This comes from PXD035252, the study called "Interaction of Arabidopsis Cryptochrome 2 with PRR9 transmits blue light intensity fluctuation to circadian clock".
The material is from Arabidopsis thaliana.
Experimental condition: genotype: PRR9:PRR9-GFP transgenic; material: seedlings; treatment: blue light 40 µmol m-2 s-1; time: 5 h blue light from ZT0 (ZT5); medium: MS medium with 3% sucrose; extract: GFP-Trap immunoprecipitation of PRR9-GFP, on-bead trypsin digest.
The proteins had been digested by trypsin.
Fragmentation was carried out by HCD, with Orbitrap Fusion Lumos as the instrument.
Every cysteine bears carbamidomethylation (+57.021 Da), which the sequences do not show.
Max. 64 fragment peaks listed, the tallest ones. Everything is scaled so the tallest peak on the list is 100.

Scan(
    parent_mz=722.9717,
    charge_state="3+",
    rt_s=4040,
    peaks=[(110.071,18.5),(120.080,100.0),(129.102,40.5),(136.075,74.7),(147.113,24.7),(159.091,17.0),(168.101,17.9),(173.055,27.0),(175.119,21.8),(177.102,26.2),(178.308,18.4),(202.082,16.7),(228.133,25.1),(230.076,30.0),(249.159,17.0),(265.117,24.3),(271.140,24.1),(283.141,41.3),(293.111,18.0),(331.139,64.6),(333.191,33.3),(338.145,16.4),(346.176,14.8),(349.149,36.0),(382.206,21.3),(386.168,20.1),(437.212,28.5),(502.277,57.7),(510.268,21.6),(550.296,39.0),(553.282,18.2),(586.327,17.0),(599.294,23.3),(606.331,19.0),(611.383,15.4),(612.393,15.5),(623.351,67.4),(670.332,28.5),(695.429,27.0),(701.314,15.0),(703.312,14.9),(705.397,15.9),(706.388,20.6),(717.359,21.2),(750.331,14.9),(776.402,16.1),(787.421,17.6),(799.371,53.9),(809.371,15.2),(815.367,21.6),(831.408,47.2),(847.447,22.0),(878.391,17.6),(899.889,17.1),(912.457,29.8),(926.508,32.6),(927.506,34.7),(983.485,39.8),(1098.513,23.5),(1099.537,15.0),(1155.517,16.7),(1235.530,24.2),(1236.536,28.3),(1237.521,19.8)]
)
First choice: GDGFYEGGDNGDAIEAHEWK - 99%
Elemental formula: C94H127N25O35
Calculated mass: 2165.8926 Da
Intensity explained: 34%
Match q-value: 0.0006
Order not shown by the fragments: G1-D2, F4-G11, H17-E18
Identified fragments: imm. H at 110.071 | imm. F at 120.080 | y1-H2O at 129.102 | imm. Y at 136.075 | y1 at 147.113 | imm. W at 159.091 | b2 at 173.055 | a3 at 202.082 | b3 at 230.076 | y2 at 333.191 | int EAH at 338.145 | y4 at 599.294 | y5 at 670.332 | y6 at 799.371 | y7 at 912.457 | y8 at 983.485 | y9 at 1098.513